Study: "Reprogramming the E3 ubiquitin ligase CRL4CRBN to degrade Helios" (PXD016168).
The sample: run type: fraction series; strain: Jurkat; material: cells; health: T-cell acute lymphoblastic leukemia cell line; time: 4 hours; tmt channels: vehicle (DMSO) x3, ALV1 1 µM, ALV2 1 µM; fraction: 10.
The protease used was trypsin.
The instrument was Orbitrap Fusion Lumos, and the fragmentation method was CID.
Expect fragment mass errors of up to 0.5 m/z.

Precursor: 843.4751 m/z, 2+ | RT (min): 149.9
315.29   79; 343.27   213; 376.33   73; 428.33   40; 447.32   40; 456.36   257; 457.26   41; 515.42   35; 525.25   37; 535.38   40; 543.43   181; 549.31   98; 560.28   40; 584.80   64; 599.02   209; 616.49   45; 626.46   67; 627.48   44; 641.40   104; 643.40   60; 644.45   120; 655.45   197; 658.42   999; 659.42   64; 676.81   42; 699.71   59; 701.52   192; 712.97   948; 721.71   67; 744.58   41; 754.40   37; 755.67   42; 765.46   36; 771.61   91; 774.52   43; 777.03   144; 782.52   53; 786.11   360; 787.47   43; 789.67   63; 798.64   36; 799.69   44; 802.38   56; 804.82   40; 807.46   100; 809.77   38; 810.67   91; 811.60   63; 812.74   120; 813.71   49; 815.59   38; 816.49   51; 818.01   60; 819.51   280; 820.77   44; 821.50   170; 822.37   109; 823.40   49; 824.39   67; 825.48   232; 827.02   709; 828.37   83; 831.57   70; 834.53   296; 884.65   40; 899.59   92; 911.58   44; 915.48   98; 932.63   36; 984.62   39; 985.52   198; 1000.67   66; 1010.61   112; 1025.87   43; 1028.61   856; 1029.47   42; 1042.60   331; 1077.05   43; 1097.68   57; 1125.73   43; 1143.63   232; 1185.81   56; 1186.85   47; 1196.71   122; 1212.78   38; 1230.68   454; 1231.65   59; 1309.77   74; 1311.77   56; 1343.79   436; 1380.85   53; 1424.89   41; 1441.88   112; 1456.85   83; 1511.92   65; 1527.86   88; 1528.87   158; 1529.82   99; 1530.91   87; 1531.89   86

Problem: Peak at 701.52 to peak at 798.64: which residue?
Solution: The residue matching the gap of 97.12 is proline (P), residue mass 97.05.

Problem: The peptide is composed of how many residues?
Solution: 13 amino acid residues.

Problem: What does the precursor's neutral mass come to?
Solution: Neutral mass: 1684.936 Da; formula: (m/z − 1.00728) × 2.

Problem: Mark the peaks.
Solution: 658.42 is y5 | 787.47 is y6 +E | 985.52 is y8 +PT | 1042.60 is y9 +G | 1143.63 is y10 +T | 1230.68 is y11 +S | 1343.79 is y12 +L | 343.27 is b1 +[TMT6plex]-L | 456.36 is b2 +L | 543.43 is b3 +S | 644.45 is b4 +T | 701.52 is b5 +G | 798.64 is b6 +P | 899.59 is b7 +T | 1028.61 is b8 +E | 1125.73 is b9 +P | 1311.77 is b10 +W | 1511.92 is b12 +SI | 641.40 is y5-17 | 626.46 is b4-18 | 1010.61 is b8-18 | 1380.85 is b11-18 | 315.29 is a1 | 428.33 is a2 | 515.42 is a3 | 616.49 is a4 | 1000.67 is a8 | 1097.68 is a9 | 834.53 is parent-18(2+) | 457.26 is b2+i | 659.42 is y5+i | 1029.47 is b8+i | 1231.65 is y11+i

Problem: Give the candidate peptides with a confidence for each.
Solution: [TMT6plex]-LLSTGPTEPWSIR (confidence 99%)

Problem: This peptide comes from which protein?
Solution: Bromodomain-containing protein 8 (BRD8, Q9H0E9), residues 10 to 22.

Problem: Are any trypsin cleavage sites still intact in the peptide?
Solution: None.